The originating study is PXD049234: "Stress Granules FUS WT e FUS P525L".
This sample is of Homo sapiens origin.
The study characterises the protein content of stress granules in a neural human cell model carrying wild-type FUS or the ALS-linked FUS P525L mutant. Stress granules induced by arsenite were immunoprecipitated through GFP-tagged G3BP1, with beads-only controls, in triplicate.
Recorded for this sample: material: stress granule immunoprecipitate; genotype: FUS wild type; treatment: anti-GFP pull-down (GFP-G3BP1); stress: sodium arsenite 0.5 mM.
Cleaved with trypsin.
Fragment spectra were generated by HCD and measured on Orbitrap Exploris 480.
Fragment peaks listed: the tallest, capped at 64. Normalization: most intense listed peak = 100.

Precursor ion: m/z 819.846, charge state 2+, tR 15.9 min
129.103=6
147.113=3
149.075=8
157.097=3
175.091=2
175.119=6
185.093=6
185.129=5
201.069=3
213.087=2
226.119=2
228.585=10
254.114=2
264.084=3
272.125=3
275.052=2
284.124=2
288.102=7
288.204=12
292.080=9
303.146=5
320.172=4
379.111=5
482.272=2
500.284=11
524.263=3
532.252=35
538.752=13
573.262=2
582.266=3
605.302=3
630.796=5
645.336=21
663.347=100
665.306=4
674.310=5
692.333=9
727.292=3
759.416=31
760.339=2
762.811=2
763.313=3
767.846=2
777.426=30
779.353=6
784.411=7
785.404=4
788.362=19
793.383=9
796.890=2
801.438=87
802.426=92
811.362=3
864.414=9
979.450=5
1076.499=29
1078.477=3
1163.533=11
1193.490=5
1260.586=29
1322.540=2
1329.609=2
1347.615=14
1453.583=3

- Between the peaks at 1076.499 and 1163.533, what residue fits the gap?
  Delta = 87.034; match: serine (S) (residue mass 87.032).

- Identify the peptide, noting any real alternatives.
  MC[Carbamidomethyl]SPSPDATSGTGSQR [confident, 99%]

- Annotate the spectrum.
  {"175.119": "y1", "254.114": "internal SPS-H2O", "264.084": "a2", "272.125": "internal SPS", "284.124": "internal PDA", "292.080": "b2", "379.111": "b3", "538.752": "y11^2", "573.262": "y12-H2O^2", "582.266": "y12^2", "605.302": "y6", "630.796": "y13^2", "665.306": "y14-H2O^2", "674.310": "y14^2", "692.333": "y7", "793.383": "y8", "864.414": "y9", "979.450": "y10", "1076.499": "y11", "1163.533": "y12", "1260.586": "y13", "1329.609": "y14-H2O", "1347.615": "y14"}

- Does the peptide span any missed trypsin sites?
  No site was missed.